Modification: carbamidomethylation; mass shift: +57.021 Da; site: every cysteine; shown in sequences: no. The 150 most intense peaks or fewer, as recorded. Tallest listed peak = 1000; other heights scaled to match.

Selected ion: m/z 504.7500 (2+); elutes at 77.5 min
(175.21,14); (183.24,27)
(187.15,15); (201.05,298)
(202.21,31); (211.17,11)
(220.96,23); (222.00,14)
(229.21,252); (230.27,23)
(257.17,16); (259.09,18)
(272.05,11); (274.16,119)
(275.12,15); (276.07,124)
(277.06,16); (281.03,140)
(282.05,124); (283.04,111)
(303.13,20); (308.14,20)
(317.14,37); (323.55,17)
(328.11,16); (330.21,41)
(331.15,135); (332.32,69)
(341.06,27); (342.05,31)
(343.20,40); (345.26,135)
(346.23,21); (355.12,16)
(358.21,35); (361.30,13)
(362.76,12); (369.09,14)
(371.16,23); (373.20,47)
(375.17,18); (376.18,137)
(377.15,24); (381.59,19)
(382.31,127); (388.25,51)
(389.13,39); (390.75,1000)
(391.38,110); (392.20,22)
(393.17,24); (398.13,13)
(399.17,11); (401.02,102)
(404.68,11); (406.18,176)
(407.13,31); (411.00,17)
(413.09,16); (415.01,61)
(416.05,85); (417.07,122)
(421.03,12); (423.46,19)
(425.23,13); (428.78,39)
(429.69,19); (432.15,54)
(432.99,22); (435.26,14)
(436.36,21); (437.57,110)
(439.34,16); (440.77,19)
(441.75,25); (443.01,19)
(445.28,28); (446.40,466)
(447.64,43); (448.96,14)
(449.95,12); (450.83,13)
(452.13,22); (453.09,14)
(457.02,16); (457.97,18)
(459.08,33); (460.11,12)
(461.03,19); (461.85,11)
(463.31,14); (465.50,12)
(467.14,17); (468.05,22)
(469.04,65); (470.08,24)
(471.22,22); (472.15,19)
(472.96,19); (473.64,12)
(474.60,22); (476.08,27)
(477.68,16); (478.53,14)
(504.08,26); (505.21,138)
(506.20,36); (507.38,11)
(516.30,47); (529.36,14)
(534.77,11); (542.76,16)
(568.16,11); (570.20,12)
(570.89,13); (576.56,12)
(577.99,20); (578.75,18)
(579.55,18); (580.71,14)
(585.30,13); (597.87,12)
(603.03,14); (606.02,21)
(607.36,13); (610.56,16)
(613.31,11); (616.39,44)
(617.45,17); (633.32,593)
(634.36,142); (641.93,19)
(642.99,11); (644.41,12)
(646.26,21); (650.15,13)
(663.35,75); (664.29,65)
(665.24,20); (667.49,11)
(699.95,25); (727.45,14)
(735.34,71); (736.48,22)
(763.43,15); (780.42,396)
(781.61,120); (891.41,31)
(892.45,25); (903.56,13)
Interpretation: DLFQCARV (almost certain, 99%)
Mods: only the fixed ones
Formula: C43H69N13O13S
Error: -0.4 ppm
Bonds covered: 5 of 7
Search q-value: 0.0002
Peaks accounted for:
y6^2 390.75
y5 633.32
b7^2 446.40
y6 780.42
a2 201.05
b2 229.21
y5 M+1 634.36
b3 376.18
y3 345.26
y6 M+1 781.61
y2 274.16
b6 735.34
b5 664.29
b3-18 358.21
b7 891.41
b3 M+1 377.15
b6 M+1 736.48
b5-18 646.26
b5 M+1 665.24

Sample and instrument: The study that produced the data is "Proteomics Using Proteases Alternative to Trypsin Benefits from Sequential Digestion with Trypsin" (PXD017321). The sample derives from Schizosaccharomyces pombe OY26. Sample conditions: strain: oy26; material: whole cell lysate; extract: in-gel digest with AspN. Peptides were produced with Asp-N as the protease. These are CID spectra acquired on LTQ Orbitrap Elite. Fragments were measured at unit resolution, so match them within 0.5 m/z.